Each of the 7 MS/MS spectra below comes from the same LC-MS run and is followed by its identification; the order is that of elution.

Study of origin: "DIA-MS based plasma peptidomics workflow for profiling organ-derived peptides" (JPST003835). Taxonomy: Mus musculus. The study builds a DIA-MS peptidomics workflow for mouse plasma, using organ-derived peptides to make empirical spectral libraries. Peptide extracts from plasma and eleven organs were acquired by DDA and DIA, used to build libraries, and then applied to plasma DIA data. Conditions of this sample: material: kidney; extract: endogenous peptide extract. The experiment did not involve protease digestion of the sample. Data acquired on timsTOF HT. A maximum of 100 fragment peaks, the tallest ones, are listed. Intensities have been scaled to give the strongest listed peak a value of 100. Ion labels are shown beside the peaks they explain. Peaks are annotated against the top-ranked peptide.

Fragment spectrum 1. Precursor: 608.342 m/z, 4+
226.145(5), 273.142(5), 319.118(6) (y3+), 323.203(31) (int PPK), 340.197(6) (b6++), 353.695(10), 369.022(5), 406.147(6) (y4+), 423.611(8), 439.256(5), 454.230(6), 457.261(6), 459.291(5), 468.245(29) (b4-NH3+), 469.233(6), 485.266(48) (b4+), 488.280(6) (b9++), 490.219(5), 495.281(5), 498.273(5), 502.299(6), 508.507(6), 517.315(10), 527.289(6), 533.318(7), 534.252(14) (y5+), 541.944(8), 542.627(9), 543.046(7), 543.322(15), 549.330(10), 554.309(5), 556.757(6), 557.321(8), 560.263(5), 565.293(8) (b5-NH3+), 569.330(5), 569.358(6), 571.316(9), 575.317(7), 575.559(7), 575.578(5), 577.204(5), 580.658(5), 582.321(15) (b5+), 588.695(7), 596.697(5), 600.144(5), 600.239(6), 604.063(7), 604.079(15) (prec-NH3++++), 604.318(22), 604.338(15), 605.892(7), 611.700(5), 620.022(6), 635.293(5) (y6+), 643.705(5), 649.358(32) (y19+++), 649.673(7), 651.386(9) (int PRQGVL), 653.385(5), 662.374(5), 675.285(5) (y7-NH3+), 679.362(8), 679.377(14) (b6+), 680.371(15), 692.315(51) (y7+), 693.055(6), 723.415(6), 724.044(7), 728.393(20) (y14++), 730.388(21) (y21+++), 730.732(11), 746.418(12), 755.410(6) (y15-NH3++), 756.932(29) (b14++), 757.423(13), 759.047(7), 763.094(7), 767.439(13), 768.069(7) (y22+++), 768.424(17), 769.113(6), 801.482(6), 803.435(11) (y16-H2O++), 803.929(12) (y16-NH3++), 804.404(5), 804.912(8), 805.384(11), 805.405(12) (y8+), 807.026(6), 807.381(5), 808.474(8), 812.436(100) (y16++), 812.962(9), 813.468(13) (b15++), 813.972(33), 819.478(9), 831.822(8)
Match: KINEPPKPAPRQGVLLGTKSADN - 0.99

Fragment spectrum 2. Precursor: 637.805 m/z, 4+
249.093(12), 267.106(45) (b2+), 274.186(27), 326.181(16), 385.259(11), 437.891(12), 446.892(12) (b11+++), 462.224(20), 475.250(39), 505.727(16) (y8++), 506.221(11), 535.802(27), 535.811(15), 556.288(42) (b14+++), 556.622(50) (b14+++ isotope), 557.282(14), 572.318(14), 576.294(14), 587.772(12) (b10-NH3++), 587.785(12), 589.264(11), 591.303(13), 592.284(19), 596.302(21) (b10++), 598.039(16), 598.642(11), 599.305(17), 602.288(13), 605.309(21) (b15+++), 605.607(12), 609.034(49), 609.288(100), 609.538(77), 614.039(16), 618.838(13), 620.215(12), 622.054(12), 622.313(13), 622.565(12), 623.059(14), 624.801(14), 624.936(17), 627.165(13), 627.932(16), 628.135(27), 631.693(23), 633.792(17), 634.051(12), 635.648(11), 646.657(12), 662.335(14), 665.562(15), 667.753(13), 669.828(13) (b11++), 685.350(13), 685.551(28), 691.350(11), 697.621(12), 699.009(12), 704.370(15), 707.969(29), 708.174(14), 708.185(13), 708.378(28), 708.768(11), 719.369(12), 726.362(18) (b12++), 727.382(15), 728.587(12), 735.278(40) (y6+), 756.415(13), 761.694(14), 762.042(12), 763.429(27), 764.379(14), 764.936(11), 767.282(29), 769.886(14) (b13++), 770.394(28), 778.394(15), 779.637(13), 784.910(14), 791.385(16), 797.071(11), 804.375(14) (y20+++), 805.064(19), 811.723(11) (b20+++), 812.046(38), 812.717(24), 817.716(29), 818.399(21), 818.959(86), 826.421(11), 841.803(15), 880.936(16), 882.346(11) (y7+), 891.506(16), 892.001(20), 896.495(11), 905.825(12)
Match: HETETPRPKDFLSKFYM[Oxidation]GHDP - 0.90

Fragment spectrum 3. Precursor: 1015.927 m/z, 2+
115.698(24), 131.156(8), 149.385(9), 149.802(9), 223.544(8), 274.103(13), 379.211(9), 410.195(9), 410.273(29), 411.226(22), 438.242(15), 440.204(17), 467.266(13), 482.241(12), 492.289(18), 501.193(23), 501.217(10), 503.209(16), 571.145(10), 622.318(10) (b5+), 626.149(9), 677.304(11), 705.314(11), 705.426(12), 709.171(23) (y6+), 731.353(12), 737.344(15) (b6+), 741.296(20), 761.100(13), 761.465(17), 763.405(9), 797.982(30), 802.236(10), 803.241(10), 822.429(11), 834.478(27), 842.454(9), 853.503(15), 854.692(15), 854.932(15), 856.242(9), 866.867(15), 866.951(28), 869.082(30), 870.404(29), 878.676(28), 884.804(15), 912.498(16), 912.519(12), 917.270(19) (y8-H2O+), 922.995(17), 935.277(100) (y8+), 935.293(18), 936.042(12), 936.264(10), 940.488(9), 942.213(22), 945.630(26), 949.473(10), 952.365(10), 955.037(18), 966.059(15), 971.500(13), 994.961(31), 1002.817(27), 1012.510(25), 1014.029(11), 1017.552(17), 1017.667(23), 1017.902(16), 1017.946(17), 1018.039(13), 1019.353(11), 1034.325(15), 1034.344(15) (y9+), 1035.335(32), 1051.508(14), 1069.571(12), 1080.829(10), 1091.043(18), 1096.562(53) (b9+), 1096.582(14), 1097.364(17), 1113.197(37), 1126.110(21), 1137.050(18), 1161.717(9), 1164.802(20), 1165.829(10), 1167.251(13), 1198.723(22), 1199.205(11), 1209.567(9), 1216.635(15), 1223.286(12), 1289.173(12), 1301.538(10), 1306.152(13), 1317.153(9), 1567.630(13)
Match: LLEEHDIFVPEDDDDDD - 0.90

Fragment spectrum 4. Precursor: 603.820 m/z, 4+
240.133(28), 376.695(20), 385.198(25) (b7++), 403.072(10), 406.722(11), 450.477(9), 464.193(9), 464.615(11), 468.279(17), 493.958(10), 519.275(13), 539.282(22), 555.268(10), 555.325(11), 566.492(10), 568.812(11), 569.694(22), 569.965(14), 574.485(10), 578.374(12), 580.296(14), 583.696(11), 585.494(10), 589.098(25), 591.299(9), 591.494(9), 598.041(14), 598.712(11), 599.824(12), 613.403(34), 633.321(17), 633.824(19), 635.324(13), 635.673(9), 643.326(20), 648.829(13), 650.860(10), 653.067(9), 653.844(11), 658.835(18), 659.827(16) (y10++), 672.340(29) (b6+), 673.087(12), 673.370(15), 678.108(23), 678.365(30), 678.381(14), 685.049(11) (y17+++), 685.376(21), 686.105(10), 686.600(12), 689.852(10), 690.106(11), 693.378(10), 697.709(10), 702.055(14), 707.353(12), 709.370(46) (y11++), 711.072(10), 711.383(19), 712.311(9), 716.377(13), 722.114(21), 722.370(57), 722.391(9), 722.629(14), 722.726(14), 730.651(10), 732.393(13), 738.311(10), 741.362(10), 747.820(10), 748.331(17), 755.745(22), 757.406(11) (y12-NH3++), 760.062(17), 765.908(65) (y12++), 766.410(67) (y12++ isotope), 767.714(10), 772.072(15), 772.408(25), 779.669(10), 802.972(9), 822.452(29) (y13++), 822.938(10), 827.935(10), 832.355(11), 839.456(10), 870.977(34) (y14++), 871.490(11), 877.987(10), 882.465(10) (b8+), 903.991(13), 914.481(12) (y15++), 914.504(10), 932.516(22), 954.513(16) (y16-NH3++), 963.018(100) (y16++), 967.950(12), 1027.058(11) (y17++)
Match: VMEKPSPLLVGREFVRQYYT - 0.90

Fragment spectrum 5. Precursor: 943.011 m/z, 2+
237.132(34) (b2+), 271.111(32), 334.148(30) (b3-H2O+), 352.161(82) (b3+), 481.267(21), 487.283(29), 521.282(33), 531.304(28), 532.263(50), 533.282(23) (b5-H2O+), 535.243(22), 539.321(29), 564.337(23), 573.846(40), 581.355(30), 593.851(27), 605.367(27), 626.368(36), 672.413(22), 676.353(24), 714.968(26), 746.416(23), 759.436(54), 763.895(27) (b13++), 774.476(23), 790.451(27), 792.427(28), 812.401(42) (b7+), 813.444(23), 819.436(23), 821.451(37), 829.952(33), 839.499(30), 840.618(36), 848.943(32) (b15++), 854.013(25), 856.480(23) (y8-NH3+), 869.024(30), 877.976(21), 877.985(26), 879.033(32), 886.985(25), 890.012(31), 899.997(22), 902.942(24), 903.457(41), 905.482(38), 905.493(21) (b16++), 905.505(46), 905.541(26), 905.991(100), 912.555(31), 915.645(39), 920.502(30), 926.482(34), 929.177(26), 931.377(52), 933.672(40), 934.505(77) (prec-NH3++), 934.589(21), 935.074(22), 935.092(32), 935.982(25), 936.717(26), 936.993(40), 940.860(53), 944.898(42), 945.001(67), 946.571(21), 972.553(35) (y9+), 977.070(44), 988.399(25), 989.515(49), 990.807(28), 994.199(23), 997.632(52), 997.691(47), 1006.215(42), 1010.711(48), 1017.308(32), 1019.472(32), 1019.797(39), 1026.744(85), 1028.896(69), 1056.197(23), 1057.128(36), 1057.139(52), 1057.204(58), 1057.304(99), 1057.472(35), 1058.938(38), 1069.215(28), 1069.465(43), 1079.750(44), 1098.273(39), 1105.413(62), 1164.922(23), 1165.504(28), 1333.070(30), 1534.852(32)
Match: HVDKANFTVQRMVGLLG - 0.90

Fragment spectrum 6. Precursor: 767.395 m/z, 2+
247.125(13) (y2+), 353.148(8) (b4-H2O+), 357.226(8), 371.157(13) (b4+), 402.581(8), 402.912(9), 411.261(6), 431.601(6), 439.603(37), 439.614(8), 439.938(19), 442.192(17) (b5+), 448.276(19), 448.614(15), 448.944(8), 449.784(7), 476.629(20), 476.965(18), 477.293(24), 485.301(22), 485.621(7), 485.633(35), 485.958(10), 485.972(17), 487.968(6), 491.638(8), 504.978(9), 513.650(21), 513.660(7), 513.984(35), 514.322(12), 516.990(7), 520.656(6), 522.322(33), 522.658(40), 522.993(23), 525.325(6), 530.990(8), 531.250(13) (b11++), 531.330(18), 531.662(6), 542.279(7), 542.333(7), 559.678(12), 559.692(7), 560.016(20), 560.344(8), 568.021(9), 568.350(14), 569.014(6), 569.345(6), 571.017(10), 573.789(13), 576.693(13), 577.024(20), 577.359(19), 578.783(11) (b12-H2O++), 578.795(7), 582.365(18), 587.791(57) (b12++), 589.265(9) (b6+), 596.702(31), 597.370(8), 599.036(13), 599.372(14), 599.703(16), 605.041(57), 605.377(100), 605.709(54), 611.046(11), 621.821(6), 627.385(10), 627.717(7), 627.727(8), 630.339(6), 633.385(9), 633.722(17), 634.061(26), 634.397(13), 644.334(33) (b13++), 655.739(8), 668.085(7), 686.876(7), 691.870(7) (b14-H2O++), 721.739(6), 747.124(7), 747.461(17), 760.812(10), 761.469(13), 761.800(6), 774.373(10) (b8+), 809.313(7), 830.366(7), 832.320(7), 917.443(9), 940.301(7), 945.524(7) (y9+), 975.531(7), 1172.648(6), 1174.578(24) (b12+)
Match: DPTGAFGKATDLLLD - 0.90

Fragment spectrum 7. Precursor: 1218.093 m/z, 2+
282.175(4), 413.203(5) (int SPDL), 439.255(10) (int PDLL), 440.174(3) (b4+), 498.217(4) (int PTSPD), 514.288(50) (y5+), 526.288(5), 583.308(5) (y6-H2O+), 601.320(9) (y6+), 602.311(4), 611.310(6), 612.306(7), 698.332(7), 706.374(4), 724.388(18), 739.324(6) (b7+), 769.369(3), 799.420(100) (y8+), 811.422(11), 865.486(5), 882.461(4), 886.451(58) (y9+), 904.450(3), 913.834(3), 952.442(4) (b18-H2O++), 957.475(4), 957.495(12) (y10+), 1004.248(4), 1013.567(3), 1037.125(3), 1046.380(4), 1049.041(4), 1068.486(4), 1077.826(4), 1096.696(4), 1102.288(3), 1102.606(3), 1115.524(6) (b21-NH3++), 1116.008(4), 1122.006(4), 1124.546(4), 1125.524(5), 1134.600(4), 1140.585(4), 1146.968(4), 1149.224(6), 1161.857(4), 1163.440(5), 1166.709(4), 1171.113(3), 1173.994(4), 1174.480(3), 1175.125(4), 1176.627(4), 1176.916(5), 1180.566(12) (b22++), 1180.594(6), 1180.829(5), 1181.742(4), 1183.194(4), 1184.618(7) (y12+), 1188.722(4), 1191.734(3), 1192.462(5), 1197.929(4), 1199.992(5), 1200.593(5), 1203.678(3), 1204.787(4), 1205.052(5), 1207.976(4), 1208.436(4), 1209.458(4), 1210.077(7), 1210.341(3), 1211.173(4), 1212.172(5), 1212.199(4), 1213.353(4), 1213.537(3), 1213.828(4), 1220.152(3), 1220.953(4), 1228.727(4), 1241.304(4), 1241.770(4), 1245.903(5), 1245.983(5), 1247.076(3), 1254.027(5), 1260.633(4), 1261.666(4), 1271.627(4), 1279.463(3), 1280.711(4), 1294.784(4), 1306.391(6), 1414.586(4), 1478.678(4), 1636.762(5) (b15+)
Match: [Acetyl]-ANDPLEGFHEVNLASPTSPDLLG - 0.90